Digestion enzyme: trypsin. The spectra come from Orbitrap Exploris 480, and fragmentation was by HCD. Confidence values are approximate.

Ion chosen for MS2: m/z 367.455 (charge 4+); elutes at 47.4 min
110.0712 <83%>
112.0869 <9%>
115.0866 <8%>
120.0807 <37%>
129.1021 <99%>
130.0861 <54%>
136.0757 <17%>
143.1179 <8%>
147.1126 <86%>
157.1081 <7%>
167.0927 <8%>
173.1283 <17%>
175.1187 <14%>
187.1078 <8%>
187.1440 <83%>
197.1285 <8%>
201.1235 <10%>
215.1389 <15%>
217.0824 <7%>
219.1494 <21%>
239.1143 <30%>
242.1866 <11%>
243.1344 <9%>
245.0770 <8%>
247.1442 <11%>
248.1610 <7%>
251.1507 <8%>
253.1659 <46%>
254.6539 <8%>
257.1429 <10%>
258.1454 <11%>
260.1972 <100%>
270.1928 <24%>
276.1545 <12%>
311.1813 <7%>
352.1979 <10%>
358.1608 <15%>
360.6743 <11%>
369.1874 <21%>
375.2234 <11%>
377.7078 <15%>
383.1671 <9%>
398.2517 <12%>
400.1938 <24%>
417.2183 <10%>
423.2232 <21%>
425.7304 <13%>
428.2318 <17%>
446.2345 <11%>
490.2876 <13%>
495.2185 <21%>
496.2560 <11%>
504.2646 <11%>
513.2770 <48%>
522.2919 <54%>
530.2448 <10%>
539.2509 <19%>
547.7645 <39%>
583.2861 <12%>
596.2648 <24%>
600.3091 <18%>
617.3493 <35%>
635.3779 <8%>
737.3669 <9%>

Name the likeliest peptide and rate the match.
1. LRQDVTHLEDLK (confidence 99%)

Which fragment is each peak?
110.0712 Imm-H, 112.0869 Imm-R-NH3, 129.1021 y1-H2O, 130.0861 y1-NH3, 147.1126 y1, 173.1283 VT-CO internal, 201.1235 VT internal, 215.1389 LE-CO internal, 217.0824 ED-CO internal, 239.1143 TH internal, 242.1866 y2-H2O, 243.1344 LE internal, 245.0770 ED internal, 251.1507 HL internal, 253.1659 b2-NH3, 257.1429 b4++, 260.1972 y2, 270.1928 b2, 352.1979 THL internal, 358.1608 LED internal, 375.2234 y3, 377.7078 y6++, 398.2517 b3, 400.1938 RQD internal, 417.2183 b7-NH3++, 425.7304 b7++, 428.2318 y7++, 495.2185 HLED internal, 496.2560 b4-NH3, 504.2646 y4, 513.2770 b4, 617.3493 y5

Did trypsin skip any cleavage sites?
1 (after R2).